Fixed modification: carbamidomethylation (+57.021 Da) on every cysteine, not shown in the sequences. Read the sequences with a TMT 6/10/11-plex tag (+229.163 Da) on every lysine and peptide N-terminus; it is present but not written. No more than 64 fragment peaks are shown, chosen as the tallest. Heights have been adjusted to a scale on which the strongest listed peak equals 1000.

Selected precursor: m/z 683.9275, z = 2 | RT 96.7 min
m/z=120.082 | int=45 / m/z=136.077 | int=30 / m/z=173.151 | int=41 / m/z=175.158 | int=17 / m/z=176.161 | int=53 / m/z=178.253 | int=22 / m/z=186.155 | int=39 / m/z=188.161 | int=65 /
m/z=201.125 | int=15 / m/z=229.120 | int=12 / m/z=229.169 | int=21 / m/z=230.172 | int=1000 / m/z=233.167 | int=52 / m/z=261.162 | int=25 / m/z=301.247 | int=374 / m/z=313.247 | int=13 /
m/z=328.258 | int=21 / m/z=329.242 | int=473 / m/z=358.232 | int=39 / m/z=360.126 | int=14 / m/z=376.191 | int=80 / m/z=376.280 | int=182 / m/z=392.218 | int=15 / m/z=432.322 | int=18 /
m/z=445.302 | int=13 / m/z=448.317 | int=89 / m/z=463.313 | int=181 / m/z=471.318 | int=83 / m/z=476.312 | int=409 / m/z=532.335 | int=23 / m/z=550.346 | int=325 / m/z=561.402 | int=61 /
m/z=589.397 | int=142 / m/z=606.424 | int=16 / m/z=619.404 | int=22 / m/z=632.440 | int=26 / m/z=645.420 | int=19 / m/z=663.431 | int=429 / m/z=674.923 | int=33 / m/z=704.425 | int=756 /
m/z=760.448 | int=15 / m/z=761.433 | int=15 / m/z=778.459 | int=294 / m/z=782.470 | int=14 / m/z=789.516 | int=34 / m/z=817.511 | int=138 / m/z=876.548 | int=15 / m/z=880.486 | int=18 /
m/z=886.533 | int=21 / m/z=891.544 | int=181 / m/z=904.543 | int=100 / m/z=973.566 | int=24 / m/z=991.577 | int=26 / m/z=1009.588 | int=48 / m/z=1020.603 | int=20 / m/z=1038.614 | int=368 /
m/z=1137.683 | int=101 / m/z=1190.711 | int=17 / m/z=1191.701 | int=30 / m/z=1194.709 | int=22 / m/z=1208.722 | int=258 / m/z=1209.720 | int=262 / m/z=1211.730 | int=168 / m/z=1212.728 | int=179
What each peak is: 120.082 (immonium F); 201.125 (int(IS)); 229.120 (int(ID)); 230.172 (tag ion); 233.167 (int(FI-CO)); 261.162 (int(FI)); 301.247 (a1); 329.242 (b1); 376.191 (int(FID)); 376.280 (y1); 445.302 (y2-H2O); 448.317 (a2); 463.313 (y2); 476.312 (b2); 532.335 (y3-H2O); 550.346 (y3); 561.402 (a3); 589.397 (b3); 645.420 (y4-H2O); 663.431 (y4); 674.923 (precursor-H2O²⁺); 704.425 (b4); 760.448 (y5-H2O); 761.433 (y5-NH3); 778.459 (y5); 789.516 (a5); 817.511 (b5); 876.548 (a6); 886.533 (b6-H2O); 891.544 (y6); 904.543 (b6); 973.566 (b7-H2O); 991.577 (b7); 1020.603 (y7-H2O); 1038.614 (y7)
Top candidate: VFIDISSK
P(correct): 99%
Competing matches: none found
Modified residues: only the fixed ones
Chemical formula: C58[13C]8H109N11[15N]2O17
Theoretical neutral mass: 1365.8273 Da
Error: +9.6 ppm
Intensity explained: 78%
Cleavages seen: 7 of 7
Taxon: Desulfitobacterium hafniense
Observed mass: 1365.840 Da

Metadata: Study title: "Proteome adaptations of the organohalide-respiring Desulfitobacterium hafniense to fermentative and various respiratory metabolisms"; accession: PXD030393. The sample was sourced from Desulfitobacterium hafniense DCB-2. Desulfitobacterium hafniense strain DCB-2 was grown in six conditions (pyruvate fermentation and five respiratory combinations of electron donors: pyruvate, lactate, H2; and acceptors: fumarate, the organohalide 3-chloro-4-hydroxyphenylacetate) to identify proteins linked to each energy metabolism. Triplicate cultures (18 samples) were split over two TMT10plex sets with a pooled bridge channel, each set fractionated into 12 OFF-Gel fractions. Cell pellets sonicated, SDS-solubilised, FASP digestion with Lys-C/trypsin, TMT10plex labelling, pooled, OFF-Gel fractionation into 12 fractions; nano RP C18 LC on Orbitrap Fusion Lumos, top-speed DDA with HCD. The sample: strain: DCB-2; material: cells; extract: OFF-Gel peptide fraction; fraction: 07. The peptides come from proteins digested with trypsin. Fragmentation was carried out by HCD, with Orbitrap Fusion Lumos as the instrument.